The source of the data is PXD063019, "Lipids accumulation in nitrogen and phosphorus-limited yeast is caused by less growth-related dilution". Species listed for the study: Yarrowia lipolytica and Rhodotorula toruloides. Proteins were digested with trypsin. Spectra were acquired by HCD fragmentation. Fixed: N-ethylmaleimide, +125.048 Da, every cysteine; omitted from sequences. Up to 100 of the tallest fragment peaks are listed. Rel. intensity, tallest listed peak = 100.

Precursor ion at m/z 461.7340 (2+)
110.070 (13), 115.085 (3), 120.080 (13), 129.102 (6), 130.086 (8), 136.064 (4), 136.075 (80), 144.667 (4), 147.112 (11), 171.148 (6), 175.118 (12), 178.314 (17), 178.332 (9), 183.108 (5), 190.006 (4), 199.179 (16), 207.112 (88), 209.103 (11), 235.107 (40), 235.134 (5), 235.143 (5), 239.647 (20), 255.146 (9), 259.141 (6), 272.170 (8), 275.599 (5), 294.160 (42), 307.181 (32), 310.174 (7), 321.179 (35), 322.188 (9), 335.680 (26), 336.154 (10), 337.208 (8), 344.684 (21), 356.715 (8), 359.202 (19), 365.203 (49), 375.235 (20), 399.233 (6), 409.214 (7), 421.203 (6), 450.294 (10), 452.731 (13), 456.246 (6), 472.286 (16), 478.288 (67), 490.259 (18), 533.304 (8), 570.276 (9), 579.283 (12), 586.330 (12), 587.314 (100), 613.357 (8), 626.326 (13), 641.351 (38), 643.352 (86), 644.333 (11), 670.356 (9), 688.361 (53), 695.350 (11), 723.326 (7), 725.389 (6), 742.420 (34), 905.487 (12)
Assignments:
- 175.118: y1 +R
- 375.235: y3 +VT
- 490.259: y4 +D
- 587.314: y5 +P
- 294.160: y5²⁺
- 688.361: y6 +T
- 344.684: y6²⁺
- 235.107: b2 +SF
- 336.154: b3 +T
- 259.141: y2-NH3
- 670.356: y6-H2O
- 335.680: y6-H2O²⁺
- 409.214: y7-H2O²⁺
- 207.112: a2
- 452.731: precursor-H2O²⁺
- 120.080: imm(F)
Suggested sequence: SFTPDVTR 0.98
Molecular formula: C40H63N11O14
Calculated monoisotopic mass: 921.4556 Da
Precursor error: -2.3 ppm
Share of listed intensity explained: 38%
Order not fixed by the main ion series: S1-F2, V6-T7